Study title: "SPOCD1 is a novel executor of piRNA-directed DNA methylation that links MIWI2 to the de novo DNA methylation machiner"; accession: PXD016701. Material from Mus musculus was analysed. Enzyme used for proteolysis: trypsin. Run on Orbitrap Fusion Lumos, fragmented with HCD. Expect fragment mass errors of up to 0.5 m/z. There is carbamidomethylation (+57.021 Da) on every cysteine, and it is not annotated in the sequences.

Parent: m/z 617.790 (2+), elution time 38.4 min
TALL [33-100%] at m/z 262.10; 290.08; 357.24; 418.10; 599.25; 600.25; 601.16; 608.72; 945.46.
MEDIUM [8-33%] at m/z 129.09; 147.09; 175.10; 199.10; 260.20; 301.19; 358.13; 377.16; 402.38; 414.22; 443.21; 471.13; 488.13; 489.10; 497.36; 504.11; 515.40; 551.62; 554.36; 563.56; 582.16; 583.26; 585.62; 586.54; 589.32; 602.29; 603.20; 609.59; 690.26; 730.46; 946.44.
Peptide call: CESQQSGTPLK [high, 99%]
Modified residues: only the fixed ones
Elemental formula: C49H83N15O20S
Calculated mass: 1233.5660 Da
Bond coverage: 8 of 10
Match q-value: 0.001
Source protein: Proline-rich coiled-coil 2B (Prrc2b, F8WHT3)
Protein positions: 1466-1476
Species: Mus musculus
Precursor neutral mass: 1233.565 Da
Fragment matches: 129.09 [y1-H2O]; 147.09 [y1]; 260.20 [y2]; 262.10 [a2]; 290.08 [b2]; 357.24 [y3]; 377.16 [b3]; 488.13 [b4-NH3]; 515.40 [y5]; 602.29 [y6]; 608.72 [prec-H2O 2+]; 730.46 [y7]; 945.46 [y9]; 946.44 [y9 isotope]